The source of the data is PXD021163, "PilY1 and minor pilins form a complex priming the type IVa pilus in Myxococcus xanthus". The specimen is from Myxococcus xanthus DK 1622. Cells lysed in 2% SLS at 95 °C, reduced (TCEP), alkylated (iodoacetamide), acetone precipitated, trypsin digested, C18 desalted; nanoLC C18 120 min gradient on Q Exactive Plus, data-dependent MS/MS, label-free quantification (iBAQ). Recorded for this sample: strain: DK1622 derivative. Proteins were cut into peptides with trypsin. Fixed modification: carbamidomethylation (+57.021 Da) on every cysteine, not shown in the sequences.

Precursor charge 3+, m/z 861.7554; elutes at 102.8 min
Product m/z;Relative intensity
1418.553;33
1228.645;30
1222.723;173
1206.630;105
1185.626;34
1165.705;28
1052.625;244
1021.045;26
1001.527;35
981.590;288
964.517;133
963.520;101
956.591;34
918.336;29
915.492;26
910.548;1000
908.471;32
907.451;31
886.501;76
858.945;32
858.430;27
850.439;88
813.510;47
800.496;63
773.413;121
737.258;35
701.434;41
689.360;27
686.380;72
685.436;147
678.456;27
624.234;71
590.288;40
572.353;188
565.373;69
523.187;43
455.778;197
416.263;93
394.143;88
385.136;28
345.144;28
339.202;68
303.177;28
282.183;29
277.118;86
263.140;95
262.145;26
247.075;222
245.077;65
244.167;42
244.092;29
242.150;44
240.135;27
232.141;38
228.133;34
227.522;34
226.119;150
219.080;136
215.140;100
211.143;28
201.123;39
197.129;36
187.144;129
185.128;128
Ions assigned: {"303.177": "y2 +QR", "416.263": "y3 +L", "572.353": "y5 +GV", "685.436": "y6 +I", "910.548": "y8 +PQ", "455.778": "y8++", "981.590": "y9 +A", "1052.625": "y10 +A", "1165.705": "y11 +L", "1222.723": "y12 +G", "247.075": "b2 +DM", "394.143": "b3 +F", "523.187": "b4 +E", "624.234": "b5 +T", "918.336": "b7 +MY", "1418.553": "b13", "737.258": "b6-H2O", "219.080": "a2", "185.128": "internal-LA", "226.119": "internal-PQ", "240.135": "internal-AAP", "242.150": "internal-QI", "277.118": "internal-FE", "339.202": "internal-PQI"}
Ranking:
1. DMFETMYSAEGVGLAAPQIGVLQR | near certain, 99%
Formula: C113H179N29O36S2; Monoisotopic mass: 2582.2509 Da; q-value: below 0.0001; Protein match: Peptide deformylase (def, Q1DCD6); Protein's organism: Myxococcus xanthus; Observed mass: 2582.244 Da; Order not shown by the fragments: D1-M2, M6-Y7, S8-V12, P17-Q18, G20-V21, Q23-R24